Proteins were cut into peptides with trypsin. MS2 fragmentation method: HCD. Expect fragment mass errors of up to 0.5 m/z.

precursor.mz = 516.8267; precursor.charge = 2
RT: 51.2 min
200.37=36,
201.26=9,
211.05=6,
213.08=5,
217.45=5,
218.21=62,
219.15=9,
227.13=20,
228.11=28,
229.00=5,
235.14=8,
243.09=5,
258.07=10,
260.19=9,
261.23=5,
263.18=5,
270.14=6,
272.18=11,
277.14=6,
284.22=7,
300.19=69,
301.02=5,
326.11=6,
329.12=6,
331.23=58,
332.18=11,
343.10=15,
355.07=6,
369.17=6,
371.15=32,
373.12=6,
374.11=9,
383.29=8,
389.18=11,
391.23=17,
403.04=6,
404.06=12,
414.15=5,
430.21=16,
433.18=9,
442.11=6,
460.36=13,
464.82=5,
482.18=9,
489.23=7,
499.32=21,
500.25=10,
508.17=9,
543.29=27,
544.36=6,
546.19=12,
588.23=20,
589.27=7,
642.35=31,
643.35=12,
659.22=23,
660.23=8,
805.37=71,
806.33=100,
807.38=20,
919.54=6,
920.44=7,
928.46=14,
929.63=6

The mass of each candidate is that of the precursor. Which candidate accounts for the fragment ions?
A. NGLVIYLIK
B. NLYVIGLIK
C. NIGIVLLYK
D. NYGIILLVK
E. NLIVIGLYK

B. b and y ions with a match: 3 for A, 11 for B, 3 for C, 0 for D and 3 for E.

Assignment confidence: confident
What each peak is: y7 805.37; y6 642.35; b2 228.11; y5 543.29; b3 391.23; y4 430.21; y6 iso1 643.35; y5++ 272.18; y2 260.19; b3-NH3 374.11; y5 iso1 544.36; b2-NH3 211.05; y2-NH3 243.09